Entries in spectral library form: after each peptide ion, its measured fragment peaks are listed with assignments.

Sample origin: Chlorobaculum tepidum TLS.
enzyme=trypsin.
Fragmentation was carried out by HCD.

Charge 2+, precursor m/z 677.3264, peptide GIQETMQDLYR
212.10 : 72
213.09 : 61
230.11 : 91 "int QE-CO"
240.10 : 52 "int QE-H2O"
241.08 : 129
242.15 : 39 "int IQ"
244.09 : 41 "int QD"
249.09 : 41
258.11 : 197 "int QE"
270.14 : 39
297.12 : 49
299.17 : 187 "b(3)"
321.16 : 64 "y(2)-NH3"
338.18 : 205 "y(2)"
341.14 : 62
342.13 : 166
375.13 : 44 "int MQD"
379.16 : 96
397.17 : 61
428.22 : 46 "b(4)"
451.27 : 352 "y(3)"
566.29 : 331 "y(4)"
574.26 : 141
583.27 : 424 "y(9)-H2O 2+"
587.21 : 44
694.35 : 549 "y(5)"
698.24 : 46
715.27 : 48
751.27 : 41
819.49 : 38
825.39 : 631 "y(6)"
882.42 : 56
926.44 : 999 "y(7)"
1002.31 : 37
1037.47 : 201 "y(8)-H2O"
1055.48 : 846 "y(8)"
1055.61 : 44
1165.52 : 60 "y(9)-H2O"
1166.52 : 307 "y(9)-NH3"
1183.54 : 335 "y(9)"
Estimated confidence: high, 99%

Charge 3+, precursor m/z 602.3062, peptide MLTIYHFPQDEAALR
185.17 : 75
187.07 : 83
187.14 : 165 "int LT-CO"
215.14 : 179 "int LT"
217.14 : 736 "a(2)"
243.13 : 68
245.13 : 175 "b(2)"
249.16 : 373
257.14 : 84 "int HF-CO"
275.21 : 76
277.16 : 73
285.13 : 108 "int HF"
301.13 : 184 "int YH"
307.09 : 99
414.21 : 65 "int IYH"
430.28 : 94 "y(4)"
448.20 : 105 "int YHF"
450.23 : 100 "y(8) 2+"
471.33 : 270
487.27 : 78
515.26 : 122 "int TIYH"
559.32 : 165 "y(5)"
592.30 : 96 "y(10) 2+"
634.34 : 65
662.33 : 135
672.38 : 75
673.83 : 99 "y(11) 2+"
674.34 : 119 "y(6)"
681.47 : 156
765.41 : 146
768.50 : 146
780.89 : 239 "y(13) 2+"
899.46 : 999 "y(8)"
972.59 : 158
992.50 : 128
1046.52 : 443 "y(9)"
1101.63 : 137
1183.58 : 136 "y(10)"
1230.67 : 93
1346.64 : 79 "y(11)"
Estimated confidence: high, 99%